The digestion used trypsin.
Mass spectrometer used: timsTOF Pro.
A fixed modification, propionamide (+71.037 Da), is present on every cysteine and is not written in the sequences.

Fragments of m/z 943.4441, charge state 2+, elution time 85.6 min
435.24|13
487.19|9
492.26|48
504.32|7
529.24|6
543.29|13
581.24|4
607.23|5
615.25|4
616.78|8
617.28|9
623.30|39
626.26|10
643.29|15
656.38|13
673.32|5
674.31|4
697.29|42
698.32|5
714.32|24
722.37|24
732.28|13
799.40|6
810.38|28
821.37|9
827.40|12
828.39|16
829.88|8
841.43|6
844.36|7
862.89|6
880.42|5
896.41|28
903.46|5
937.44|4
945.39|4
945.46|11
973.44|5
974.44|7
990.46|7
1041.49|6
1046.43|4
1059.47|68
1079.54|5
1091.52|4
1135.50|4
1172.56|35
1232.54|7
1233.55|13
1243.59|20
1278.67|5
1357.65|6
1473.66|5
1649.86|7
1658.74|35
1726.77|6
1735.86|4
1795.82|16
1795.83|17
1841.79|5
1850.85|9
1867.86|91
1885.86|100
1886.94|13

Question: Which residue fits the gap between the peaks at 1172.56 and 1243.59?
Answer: The distance between the peaks is 71.03, which fits the residue mass of alanine (A), 71.04.

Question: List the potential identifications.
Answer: QVWDNALYCVMGPYR (prob. 0.99)

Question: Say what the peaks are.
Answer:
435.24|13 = y(3)+
487.19|9 = internal-WDNA
492.26|48 = y(4)+
504.32|7 = none
529.24|6 = b(4)+
543.29|13 = none
581.24|4 = none
607.23|5 = none
615.25|4 = none
616.78|8 = none
617.28|9 = none
623.30|39 = y(5)+
626.26|10 = b(5)-NH3+
643.29|15 = b(5)+
656.38|13 = none
673.32|5 = none
674.31|4 = none
697.29|42 = b(6)-NH3+
698.32|5 = none
714.32|24 = b(6)+
722.37|24 = y(6)+
732.28|13 = none
799.40|6 = none
810.38|28 = b(7)-NH3+
821.37|9 = y(13)-NH3++
827.40|12 = b(7)+
828.39|16 = none
829.88|8 = y(13)++
841.43|6 = none
844.36|7 = none
862.89|6 = none
880.42|5 = none
896.41|28 = y(7)+
903.46|5 = none
937.44|4 = none
945.39|4 = none
945.46|11 = none
973.44|5 = b(8)-NH3+
974.44|7 = none
990.46|7 = b(8)+
1041.49|6 = none
1046.43|4 = none
1059.47|68 = y(8)+
1079.54|5 = none
1091.52|4 = none
1135.50|4 = none
1172.56|35 = y(9)+
1232.54|7 = none
1233.55|13 = none
1243.59|20 = y(10)+
1278.67|5 = none
1357.65|6 = y(11)+
1473.66|5 = none
1649.86|7 = none
1658.74|35 = y(13)+
1726.77|6 = none
1735.86|4 = none
1795.82|16 = none
1795.83|17 = none
1841.79|5 = none
1850.85|9 = none
1867.86|91 = none
1885.86|100 = none
1886.94|13 = none

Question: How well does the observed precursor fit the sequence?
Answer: The error is +4.5 ppm relative to the theoretical m/z of 943.4398.

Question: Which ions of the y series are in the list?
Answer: y3, y4, y5, y6, y7, y8, y9, y10, y11 and y13.

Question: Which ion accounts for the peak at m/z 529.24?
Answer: At m/z 529.24: b(4)+, corresponding to the first 4 residues (QVWD), charge 1+.